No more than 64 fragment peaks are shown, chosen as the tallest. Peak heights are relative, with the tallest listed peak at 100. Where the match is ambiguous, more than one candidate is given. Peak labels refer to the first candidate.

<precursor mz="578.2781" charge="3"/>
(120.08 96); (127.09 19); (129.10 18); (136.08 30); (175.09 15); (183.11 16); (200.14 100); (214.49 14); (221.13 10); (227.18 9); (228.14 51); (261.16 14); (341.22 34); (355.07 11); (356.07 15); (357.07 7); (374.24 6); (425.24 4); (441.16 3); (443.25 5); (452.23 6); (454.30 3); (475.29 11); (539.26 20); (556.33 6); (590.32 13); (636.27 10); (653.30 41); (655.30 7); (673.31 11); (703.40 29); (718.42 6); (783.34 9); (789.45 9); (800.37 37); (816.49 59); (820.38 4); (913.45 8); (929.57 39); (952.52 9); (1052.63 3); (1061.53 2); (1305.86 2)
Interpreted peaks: y3 452.23; y4 539.26; y5 653.30; y6 800.37; y7 913.45; b6 673.31; b7 820.38; y5-NH3 636.27; y6-NH3 783.34; b6-H2O 655.30; immonium F 120.08; immonium Y 136.08
Putative peptide: LTEEEAFLFNSNYR (probable, 90%)
Modifications: none
Precursor error: +1.2 ppm
Bonds covered: 6 of 13
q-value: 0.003
From protein: PRE-binding protein (PF3D7_1011800, Q8IJS7)
Location: 736-749
Precursor neutral mass: 1731.812 Da

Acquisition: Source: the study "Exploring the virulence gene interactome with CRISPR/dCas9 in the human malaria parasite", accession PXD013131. The sample derives from Plasmodium falciparum 3D7. Formaldehyde cross-linked ring-stage parasites, nuclear chromatin sonicated, anti-HA immunoprecipitation of dCas9-3HA, on-bead trypsin/LysC digestion, C18 StageTip desalting; nanoLC-MS/MS data-dependent label-free on Q Exactive HF-X. Sample conditions: strain: 3D7. Digestion enzyme: trypsin. Recorded with HCD fragmentation (instrument: Q Exactive HF-X).